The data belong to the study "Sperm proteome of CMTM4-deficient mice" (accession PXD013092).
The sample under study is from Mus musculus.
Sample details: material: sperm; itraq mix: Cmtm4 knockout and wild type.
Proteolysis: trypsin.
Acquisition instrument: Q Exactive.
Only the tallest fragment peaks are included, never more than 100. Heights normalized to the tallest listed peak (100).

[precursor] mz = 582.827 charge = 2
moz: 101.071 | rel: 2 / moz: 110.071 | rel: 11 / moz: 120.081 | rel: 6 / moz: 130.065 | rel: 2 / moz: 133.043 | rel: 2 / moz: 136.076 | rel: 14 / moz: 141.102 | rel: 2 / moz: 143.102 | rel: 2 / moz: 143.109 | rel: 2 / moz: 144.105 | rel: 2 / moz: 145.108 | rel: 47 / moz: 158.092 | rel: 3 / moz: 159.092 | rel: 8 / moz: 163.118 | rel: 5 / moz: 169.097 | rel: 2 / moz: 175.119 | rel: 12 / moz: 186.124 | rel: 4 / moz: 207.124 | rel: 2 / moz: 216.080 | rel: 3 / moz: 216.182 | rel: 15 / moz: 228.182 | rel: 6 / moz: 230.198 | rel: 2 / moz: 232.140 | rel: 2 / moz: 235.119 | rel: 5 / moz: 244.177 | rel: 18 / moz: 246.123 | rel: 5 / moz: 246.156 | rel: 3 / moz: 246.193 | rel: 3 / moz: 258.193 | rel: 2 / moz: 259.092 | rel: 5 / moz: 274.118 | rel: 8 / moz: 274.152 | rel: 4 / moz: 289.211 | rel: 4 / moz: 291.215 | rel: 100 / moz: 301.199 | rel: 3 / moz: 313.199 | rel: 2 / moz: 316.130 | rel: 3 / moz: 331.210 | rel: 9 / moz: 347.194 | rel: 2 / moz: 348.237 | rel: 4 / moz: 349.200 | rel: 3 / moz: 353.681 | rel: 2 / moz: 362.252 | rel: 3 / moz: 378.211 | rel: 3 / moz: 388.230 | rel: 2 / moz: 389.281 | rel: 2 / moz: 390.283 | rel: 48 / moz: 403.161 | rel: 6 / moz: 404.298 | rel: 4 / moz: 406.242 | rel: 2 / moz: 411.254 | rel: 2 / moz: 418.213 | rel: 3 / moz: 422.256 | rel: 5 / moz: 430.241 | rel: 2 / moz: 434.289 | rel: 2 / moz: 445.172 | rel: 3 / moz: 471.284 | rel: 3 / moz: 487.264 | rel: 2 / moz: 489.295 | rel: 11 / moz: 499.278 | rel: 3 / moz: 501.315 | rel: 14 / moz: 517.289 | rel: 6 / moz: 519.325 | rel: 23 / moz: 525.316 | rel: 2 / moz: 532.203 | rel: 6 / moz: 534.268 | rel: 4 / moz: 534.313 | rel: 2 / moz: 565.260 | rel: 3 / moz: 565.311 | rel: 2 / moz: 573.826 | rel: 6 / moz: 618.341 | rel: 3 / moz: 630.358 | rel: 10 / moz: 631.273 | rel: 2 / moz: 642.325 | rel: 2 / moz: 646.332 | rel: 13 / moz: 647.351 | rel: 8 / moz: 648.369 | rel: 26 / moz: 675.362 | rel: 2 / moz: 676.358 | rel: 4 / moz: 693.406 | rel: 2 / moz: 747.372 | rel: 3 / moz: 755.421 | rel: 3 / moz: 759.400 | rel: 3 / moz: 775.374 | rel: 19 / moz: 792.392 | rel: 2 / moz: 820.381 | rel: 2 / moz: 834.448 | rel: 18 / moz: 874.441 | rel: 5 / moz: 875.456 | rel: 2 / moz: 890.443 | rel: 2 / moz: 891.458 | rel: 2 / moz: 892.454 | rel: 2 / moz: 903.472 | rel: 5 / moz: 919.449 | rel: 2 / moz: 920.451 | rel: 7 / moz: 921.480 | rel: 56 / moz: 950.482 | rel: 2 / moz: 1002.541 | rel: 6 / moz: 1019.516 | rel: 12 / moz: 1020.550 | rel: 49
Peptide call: (itraq4)-VSWEEVK(itraq4) [99%]
PTMs: an iTRAQ 4-plex tag on the N-terminus and an iTRAQ 4-plex tag on K7
Theoretical neutral mass: 1163.6430 Da
Explained intensity: 64%
Bond coverage: 6 of 6
Species: Mus musculus
Precursor neutral mass: 1163.639 Da
Interpreted peaks:
whole tag: 145.108
imm W: 159.092
a1: 216.182
b1: 244.177
int. SW-28: 246.123
int. EE: 259.092
int. SW: 274.118
y1: 291.215
b2-18: 313.199
int. WE: 316.130
b2: 331.210
y2: 390.283
int. SWE: 403.161
int. WEE: 445.172
a3: 489.295
b3-18: 499.278
y3-18: 501.315
b3: 517.289
y3: 519.325
int. SWEE: 532.203
precursor-18(2+): 573.826
a4: 618.341
y4-18: 630.358
b4: 646.332
y4: 648.369
b5: 775.374
y5: 834.448
b6: 874.441
y6-18: 903.472
y6: 921.480